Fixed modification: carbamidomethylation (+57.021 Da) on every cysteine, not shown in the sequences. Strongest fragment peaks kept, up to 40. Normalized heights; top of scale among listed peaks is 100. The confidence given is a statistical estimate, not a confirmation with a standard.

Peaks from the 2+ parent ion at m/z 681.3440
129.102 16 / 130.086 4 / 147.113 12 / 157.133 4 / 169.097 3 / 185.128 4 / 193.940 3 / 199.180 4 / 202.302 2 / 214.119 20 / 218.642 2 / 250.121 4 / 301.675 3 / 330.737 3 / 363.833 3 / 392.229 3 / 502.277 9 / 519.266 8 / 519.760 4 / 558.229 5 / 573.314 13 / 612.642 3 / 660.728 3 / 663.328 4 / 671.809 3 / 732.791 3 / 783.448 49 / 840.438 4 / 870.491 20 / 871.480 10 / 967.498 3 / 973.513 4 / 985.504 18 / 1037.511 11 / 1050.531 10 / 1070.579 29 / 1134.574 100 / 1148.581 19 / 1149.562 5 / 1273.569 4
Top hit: VNYDSPLAAANAR (prob. 99%)
Molecular formula: C58H92N18O20
Theoretical neutral mass: 1360.6735 Da
Intensity explained: 36%
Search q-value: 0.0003
Order not fixed by the main ion series: V1-N2, P6-L7, A9-R13
Marked peaks:
502.277 y5
573.314 y6
783.448 y8
392.229 y8++
870.491 y9
985.504 y10
1148.581 y11
214.119 b2
967.498 y10-H2O

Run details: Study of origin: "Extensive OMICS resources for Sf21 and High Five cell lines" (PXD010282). The study's record names Spodoptera frugiperda and Trichoplusia ni. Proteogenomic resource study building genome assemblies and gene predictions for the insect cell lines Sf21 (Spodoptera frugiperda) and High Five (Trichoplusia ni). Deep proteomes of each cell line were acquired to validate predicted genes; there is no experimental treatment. Conditions of this sample: strain: High Five; material: cells; extract: tryptic peptides, high pH reversed-phase prefractionated; method: MaxQuant Andromeda peak list, HCD FTMS. The protease here was trypsin. Charge deconvolution was applied to those fragments whose charge was readable.